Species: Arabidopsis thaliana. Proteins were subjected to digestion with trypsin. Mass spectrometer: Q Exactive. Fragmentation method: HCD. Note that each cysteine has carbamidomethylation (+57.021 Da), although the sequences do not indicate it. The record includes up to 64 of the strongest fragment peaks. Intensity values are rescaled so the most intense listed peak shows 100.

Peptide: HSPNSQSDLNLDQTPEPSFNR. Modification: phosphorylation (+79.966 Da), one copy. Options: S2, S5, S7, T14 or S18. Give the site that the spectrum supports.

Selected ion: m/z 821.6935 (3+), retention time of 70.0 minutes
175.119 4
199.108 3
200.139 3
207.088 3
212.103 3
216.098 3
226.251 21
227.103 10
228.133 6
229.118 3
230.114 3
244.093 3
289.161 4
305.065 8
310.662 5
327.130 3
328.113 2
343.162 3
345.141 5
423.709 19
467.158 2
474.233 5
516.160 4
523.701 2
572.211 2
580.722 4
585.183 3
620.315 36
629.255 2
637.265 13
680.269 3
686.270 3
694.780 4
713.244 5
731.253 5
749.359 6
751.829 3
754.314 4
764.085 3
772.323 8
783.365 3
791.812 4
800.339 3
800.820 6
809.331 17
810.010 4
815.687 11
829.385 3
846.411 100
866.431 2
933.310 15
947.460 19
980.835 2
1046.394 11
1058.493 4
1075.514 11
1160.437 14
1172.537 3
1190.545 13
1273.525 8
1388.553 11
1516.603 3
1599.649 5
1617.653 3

b2 at 305.065 and b4 at 516.160 will fit S2 but will not fit S5. S2 accounts for b2 at 305.065, b4 at 516.160 and b6 at 731.253, which S7 cannot do. Judged by b8 at 933.310, y8 at 947.460 and b10 at 1160.437, the fit is to S2 and not to T14. The modification lies on S2, hence HS[+79.9663]PNSQSDLNLDQTPEPSFNR.

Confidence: 0.99
Fragment ions:
175.119 y1
199.108 int(TP)
200.139 int(LN-CO)
207.088 b2-H3PO4
212.103 int(PN)
216.098 int(SQ)
227.103 int(PE)
228.133 int(LN)
229.118 int(DL)
230.114 int(QT)
244.093 int(DQ)
289.161 y2
305.065 b2
310.662 y5^2
327.130 int(DQT-H2O)
343.162 int(DLN)
345.141 int(DQT)
423.709 y7^2
467.158 b8^2
474.233 y8^2
516.160 b4
523.701 b9^2
572.211 b10-NH3^2
580.722 b10^2
585.183 b5-H2O
620.315 y5
629.255 int(PNSQSD)
637.265 b11^2
686.270 b12-NH3^2
694.780 b12^2
713.244 b6-H2O
731.253 b6
749.359 y6
800.820 b14-NH3^2
809.331 b14^2
815.687 precursor-H2O^3
829.385 y7-NH3
846.411 y7
933.310 b8
947.460 y8
1046.394 b9
1058.493 y9-NH3
1075.514 y9
1160.437 b10
1172.537 y10-H2O
1190.545 y10
1273.525 b11
1388.553 b12
1516.603 b13
1599.649 b14-H2O
1617.653 b14